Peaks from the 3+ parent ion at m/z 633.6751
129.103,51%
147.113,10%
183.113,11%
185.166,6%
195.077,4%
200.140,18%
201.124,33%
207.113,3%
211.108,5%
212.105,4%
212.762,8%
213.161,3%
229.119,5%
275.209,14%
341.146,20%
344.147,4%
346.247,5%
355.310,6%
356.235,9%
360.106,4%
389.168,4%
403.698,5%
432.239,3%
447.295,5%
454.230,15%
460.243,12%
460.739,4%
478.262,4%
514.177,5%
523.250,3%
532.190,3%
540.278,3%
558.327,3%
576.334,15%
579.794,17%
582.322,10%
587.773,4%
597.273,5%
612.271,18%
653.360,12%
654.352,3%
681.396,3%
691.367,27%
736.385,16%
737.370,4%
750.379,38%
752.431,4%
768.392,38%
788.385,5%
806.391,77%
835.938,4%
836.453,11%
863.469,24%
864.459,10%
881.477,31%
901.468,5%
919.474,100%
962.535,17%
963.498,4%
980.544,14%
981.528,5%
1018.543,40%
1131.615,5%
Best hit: EVAKPNELVLDDETAKK
How sure: 0.99
Other contenders: none found
Mods: none | Elemental formula: C82H139N21O30 | Calculated monoisotopic mass: 1897.9997 Da | Mass error: +2.0 ppm | Protein match: Trigger factor (tig, Q57DK9) | Position in protein: 247-263 | Protein's organism: Brucella abortus | Precursor neutral mass: 1898.003 Da | Residues whose order the peaks leave open: E1-V2, A3-K4, P5-E7
Fragment matches:
129.103,51% (y1-H2O)
147.113,10% (y1)
183.113,11% (none)
185.166,6% (internal-LV-CO)
195.077,4% (none)
200.140,18% (internal-AK)
201.124,33% (a2)
207.113,3% (none)
211.108,5% (b2-H2O)
212.105,4% (internal-PN)
212.762,8% (none)
213.161,3% (internal-LV)
229.119,5% (b2)
275.209,14% (y2)
341.146,20% (internal-PNE)
344.147,4% (internal-LDD)
346.247,5% (y3)
355.310,6% (none)
356.235,9% (none)
360.106,4% (internal-DDE)
389.168,4% (none)
403.698,5% (y7++)
432.239,3% (b8-H2O++)
447.295,5% (y4)
454.230,15% (internal-PNEL)
460.243,12% (y8++)
460.739,4% (none)
478.262,4% (none)
514.177,5% (none)
523.250,3% (none)
532.190,3% (none)
540.278,3% (none)
558.327,3% (y5-H2O)
576.334,15% (y5)
579.794,17% (none)
582.322,10% (none)
587.773,4% (none)
597.273,5% (none)
612.271,18% (none)
653.360,12% (none)
654.352,3% (none)
681.396,3% (none)
691.367,27% (y6)
736.385,16% (y13++)
737.370,4% (none)
750.379,38% (b7-H2O)
752.431,4% (none)
768.392,38% (b7)
788.385,5% (y7-H2O)
806.391,77% (y7)
835.938,4% (none)
836.453,11% (none)
863.469,24% (b8-H2O)
864.459,10% (b8-NH3)
881.477,31% (b8)
901.468,5% (y8-H2O)
919.474,100% (y8)
962.535,17% (b9-H2O)
963.498,4% (none)
980.544,14% (b9)
981.528,5% (none)
1018.543,40% (y9)
1131.615,5% (y10)

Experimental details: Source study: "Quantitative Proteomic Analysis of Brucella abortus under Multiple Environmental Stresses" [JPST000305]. The sample originates from Brucella abortus. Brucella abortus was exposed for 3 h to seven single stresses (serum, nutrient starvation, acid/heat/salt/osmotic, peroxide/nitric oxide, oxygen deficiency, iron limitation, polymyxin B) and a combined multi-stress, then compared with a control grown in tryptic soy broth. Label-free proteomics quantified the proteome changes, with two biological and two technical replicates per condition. The sample: strain: 104-M; material: cells. Digestion protease: trypsin. For these measurements the instrument was Q Exactive.